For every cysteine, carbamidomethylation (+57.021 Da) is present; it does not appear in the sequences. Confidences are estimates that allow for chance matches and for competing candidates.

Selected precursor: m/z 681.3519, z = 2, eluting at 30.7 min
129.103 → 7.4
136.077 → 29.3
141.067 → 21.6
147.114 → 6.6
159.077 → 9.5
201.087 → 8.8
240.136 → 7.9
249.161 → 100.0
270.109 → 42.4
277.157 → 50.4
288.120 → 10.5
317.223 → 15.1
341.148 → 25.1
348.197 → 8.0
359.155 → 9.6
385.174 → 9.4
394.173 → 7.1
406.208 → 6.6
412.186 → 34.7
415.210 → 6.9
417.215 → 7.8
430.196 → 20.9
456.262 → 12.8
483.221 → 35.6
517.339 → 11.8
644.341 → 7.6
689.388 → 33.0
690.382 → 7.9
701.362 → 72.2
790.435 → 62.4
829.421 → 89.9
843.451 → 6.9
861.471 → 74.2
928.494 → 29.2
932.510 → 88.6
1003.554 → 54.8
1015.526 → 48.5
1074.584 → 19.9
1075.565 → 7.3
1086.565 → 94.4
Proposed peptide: GTEAAAATGDSIAVK
Posterior probability: 0.99
Elemental formula: C56H96N16O23
Share of listed intensity explained: 49%
Bond coverage: 10 of 14
Source protein: Serpin B11 (SERPINB11, Q96P15)
Protein's organism: Homo sapiens
Order taken from the database: G1-T2, G9-D10, S11-I12, A13-V14
Identified fragments: {"y(1)-H2O": 129.103, "b(2)-H2O": 141.067, "y(1)": 147.114, "b(2)": 159.077, "int EA": 201.087, "b(3)-H2O": 270.109, "b(3)": 288.120, "y(3)": 317.223, "b(4)-H2O": 341.148, "b(4)": 359.155, "b(5)-H2O": 412.186, "b(5)": 430.196, "b(6)-H2O": 483.221, "y(5)": 517.339, "y(7)": 689.388, "y(8)": 790.435, "y(9)": 861.471, "y(10)": 932.510, "y(11)": 1003.554, "y(12)": 1074.584}

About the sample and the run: Source species: Homo sapiens. Fragmentation: HCD.